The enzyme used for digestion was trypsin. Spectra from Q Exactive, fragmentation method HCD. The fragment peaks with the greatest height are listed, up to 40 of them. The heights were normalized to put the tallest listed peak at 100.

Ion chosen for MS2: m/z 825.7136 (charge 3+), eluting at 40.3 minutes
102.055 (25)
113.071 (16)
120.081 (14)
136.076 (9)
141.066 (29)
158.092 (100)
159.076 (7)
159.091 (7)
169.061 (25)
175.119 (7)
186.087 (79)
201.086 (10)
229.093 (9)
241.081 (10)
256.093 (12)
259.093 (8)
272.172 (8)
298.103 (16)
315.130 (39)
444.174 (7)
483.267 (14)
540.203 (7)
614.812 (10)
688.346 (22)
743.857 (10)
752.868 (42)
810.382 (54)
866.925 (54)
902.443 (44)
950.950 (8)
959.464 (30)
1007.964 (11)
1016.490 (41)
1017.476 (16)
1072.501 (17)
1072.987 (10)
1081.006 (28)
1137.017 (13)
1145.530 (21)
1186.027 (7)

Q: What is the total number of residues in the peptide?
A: Its length is 21 residues.

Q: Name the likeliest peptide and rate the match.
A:
#1 NAEENNALDEFTQWSSRPNPR | 0.99

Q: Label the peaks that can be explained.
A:
158.092: a2
186.087: b2
866.925: y14++
810.382: y13++
902.443: y15++
752.868: y12++
1016.490: y17++
315.130: b3
959.464: y16++
1081.006: y18++
102.055: Imm-E
169.061: b2-NH3
688.346: y11++
1145.530: y19++
1072.501: y18-NH3++
298.103: b3-NH3
483.267: y4
120.081: Imm-F
1137.017: y19-NH3++
1007.964: y17-NH3++
743.857: y12-H2O++
614.812: y10++
201.086: AE internal
241.081: EE-H2O internal
229.093: NN internal
950.950: y16-NH3++
259.093: EE internal
272.172: y2
175.119: y1
444.174: b4
159.091: Imm-W
540.203: b5-H2O

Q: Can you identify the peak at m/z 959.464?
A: The peak at m/z 959.464 belongs to y16++, i.e. the last 16 residues (NALDEFTQWSSRPNPR), charge 2+.

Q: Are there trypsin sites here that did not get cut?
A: It has none.